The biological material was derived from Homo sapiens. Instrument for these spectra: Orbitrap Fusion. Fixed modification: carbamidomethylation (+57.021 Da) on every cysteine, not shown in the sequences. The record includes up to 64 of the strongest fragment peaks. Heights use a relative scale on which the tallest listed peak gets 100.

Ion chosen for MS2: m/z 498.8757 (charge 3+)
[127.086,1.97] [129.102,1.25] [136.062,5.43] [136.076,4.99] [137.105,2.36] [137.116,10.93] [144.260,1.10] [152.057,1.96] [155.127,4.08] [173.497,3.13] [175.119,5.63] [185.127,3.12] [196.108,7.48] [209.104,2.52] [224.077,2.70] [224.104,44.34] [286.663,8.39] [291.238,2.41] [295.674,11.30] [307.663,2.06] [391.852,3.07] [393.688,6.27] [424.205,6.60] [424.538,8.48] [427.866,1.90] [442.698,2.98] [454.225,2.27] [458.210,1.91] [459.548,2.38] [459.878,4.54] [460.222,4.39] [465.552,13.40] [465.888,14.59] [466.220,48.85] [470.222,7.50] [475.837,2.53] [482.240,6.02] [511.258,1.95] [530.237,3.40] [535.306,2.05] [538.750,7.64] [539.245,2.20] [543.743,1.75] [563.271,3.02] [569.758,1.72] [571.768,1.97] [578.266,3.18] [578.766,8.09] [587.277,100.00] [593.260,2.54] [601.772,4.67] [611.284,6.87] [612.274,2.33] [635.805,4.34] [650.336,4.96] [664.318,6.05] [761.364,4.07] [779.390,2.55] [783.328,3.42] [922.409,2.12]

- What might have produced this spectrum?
  S(+79.97)GPPHRGDESGYR
ID confidence: high, 99%

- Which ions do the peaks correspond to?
  immonium Y 136.076 | y1 175.119 | b3-H3PO4 224.104 | b6-H3PO4^2 307.663 | y10^3 391.852 | b8-H3PO4^2 393.688 | y11^3 424.205 | y11^3 M+1 424.538 | int(RGDE) 458.210 | p-H3PO4^3 466.220 | y8^2 470.222 | y4 482.240 | b11-H3PO4^2 530.237 | y9^2 538.750 | y9^2 M+1 539.245 | int(PHRGD) 563.271 | y10-NH3^2 578.766 | y10^2 587.277 | y5 611.284 | y11^2 635.805 | y12^2 664.318 | y7 783.328 | y8-NH3 922.409